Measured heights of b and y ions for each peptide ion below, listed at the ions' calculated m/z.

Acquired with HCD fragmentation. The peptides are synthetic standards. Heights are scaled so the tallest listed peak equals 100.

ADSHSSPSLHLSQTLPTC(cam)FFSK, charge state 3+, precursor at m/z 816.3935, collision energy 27
-----
(147.113, 14%) [y1]
(234.145, 13%) [y2]
(411.162, 13%) [b4]
(498.194, 16%) [b5]
(510.231, 66%) [b10²⁺]
(566.773, 39%) [b11²⁺]
(610.289, 13%) [b12²⁺]
(674.318, 21%) [b13²⁺]
(724.842, 27%) [b14²⁺]
(781.384, 35%) [b15²⁺]
(882.395, 25%) [b9]
(886.413, 100%) [y7]
(931.977, 17%) [y16²⁺]
(975.493, 20%) [y17²⁺]
(999.497, 18%) [y8]
(1019.009, 38%) [y18²⁺]
(1100.544, 25%) [y9]
(1315.635, 31%) [y11]
(1428.719, 10%) [y12]
-----

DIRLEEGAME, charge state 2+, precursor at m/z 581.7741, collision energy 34
-----
(148.060, 100%) [y1]
(229.118, 3%) [b2]
(279.101, 51%) [y2]
(350.138, 1%) [y3]
(378.698, 1%) [b6²⁺]
(385.219, 7%) [b3]
(407.159, 1%) [y4]
(407.209, 4%) [b7²⁺]
(442.727, 3%) [b8²⁺]
(498.303, 2%) [b4]
(524.261, 1%) [y9²⁺]
(627.346, 7%) [b5]
(756.389, 7%) [b6]
(813.410, 18%) [b7]
(884.447, 68%) [b8]
(934.430, 2%) [y8]
(1015.488, 17%) [b9]
-----

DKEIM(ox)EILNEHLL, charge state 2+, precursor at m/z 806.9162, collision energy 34
-----
(132.102, 5%) [y1]
(244.129, 56%) [b2]
(245.186, 15%) [y2]
(373.172, 100%) [b3]
(382.245, 59%) [y3]
(486.256, 32%) [b4]
(511.287, 10%) [y4]
(564.292, 3%) [y9²⁺]
(616.297, 5%) [b10²⁺]
(625.330, 27%) [y5]
(633.291, 11%) [b5]
(684.827, 48%) [b11²⁺]
(738.414, 29%) [y6]
(741.369, 9%) [b12²⁺]
(749.403, 7%) [y12²⁺]
(762.334, 16%) [b6]
(851.499, 13%) [y7]
(875.418, 28%) [b7]
(980.541, 12%) [y8]
(988.502, 18%) [b8]
(1102.545, 9%) [b9]
(1127.577, 16%) [y9]
(1231.588, 34%) [b10]
(1240.661, 8%) [y10]
(1369.703, 4%) [y11]
-----

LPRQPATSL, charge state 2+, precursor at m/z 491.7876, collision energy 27
-----
(132.102, 23%) [y1]
(211.144, 3%) [b2]
(219.134, 100%) [y2]
(248.156, 1%) [b4²⁺]
(296.682, 4%) [b5²⁺]
(320.182, 21%) [y3]
(332.200, 22%) [b6²⁺]
(367.245, 6%) [b3]
(382.724, 26%) [b7²⁺]
(391.219, 1%) [y4]
(426.240, 36%) [b8²⁺]
(435.246, 42%) [y8²⁺]
(488.271, 12%) [y5]
(495.304, 24%) [b4]
(592.357, 2%) [b5]
(616.330, 1%) [y6]
(663.394, 57%) [b6]
(764.441, 67%) [b7]
(772.431, 10%) [y7]
(851.473, 25%) [b8]
(869.484, 22%) [y8]
-----

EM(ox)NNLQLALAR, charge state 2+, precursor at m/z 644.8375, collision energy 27
-----
(175.119, 16%) [y1]
(246.156, 46%) [y2]
(277.085, 18%) [b2]
(336.214, 1%) [y6²⁺]
(359.240, 47%) [y3]
(391.128, 3%) [b3]
(392.756, 1%) [y7²⁺]
(430.277, 74%) [y4]
(449.777, 1%) [y8²⁺]
(505.171, 6%) [b4]
(506.799, 4%) [y9²⁺]
(543.361, 78%) [y5]
(580.316, 5%) [y10²⁺]
(618.255, 8%) [b5]
(671.420, 100%) [y6]
(746.314, 2%) [b6]
(784.504, 38%) [y7]
(859.398, 2%) [b7]
(898.547, 15%) [y8]
(930.435, 2%) [b8]
(1012.590, 39%) [y9]
(1043.519, 2%) [b9]
(1114.556, 1%) [b10]
-----

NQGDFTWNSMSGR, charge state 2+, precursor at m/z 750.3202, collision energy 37
-----
(175.119, 61%) [y1]
(232.140, 13%) [y2]
(243.109, 44%) [b2]
(319.172, 20%) [y3]
(450.213, 16%) [y4]
(537.245, 48%) [y5]
(651.288, 72%) [y6]
(837.367, 94%) [y7]
(938.415, 76%) [y8]
(1085.483, 65%) [y9]
(1200.510, 18%) [y10]
(1257.532, 100%) [y11]
-----

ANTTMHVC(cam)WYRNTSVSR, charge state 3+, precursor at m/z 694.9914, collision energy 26
-----
(175.119, 8%) [y1]
(186.087, 26%) [b2]
(287.135, 4%) [b3]
(388.183, 4%) [b4]
(584.797, 11%) [y9²⁺]
(656.282, 10%) [b6]
(663.342, 17%) [y6]
(664.812, 39%) [y10²⁺]
(714.346, 45%) [y11²⁺]
(755.350, 4%) [b7]
(782.875, 100%) [y12²⁺]
(848.396, 70%) [y13²⁺]
(898.920, 63%) [y14²⁺]
(949.443, 63%) [y15²⁺]
-----

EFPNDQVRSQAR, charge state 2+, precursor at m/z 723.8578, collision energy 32
-----
(175.119, 28%) [y1]
(277.118, 8%) [b2]
(422.741, 100%) [y7²⁺]
(461.247, 14%) [y4]
(480.254, 8%) [y8²⁺]
(585.802, 46%) [y10²⁺]
(659.337, 86%) [y11²⁺]
(959.502, 4%) [y8]
(1170.597, 3%) [y10]
(1272.597, 4%) [b11]
-----

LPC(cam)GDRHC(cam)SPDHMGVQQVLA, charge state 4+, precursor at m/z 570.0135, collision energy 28
-----
(203.139, 36%) [y2]
(211.144, 8%) [b2]
(371.175, 3%) [b3]
(498.711, 2%) [b8²⁺]
(540.887, 14%) [b14³⁺]
(543.223, 5%) [b5]
(573.910, 36%) [b15³⁺]
(616.596, 93%) [b16³⁺]
(636.293, 2%) [y17³⁺]
(641.316, 3%) [y12²⁺]
(648.266, 4%) [b11²⁺]
(659.282, 100%) [b17³⁺]
(692.305, 9%) [b18³⁺]
(716.796, 11%) [b12²⁺]
(782.316, 4%) [b13²⁺]
(810.827, 7%) [b14²⁺]
(836.383, 3%) [b7]
(860.361, 24%) [b15²⁺]
(924.390, 44%) [b16²⁺]
(988.420, 36%) [b17²⁺]
(1037.954, 3%) [b18²⁺]
(1295.526, 3%) [b11]
-----

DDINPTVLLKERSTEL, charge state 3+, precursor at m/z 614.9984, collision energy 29
-----
(132.102, 15%) [y1]
(231.061, 26%) [b2]
(344.145, 13%) [b3]
(458.188, 3%) [b4]
(544.819, 2%) [y9²⁺]
(594.353, 6%) [y10²⁺]
(605.325, 3%) [y5]
(644.877, 7%) [y11²⁺]
(693.404, 100%) [y12²⁺]
(734.368, 8%) [y6]
(750.425, 67%) [y13²⁺]
(806.967, 19%) [y14²⁺]
(862.463, 10%) [y7]
(864.481, 2%) [y15²⁺]
(975.547, 8%) [y8]
(1088.631, 10%) [y9]
(1187.699, 3%) [y10]
(1288.747, 1%) [y11]
-----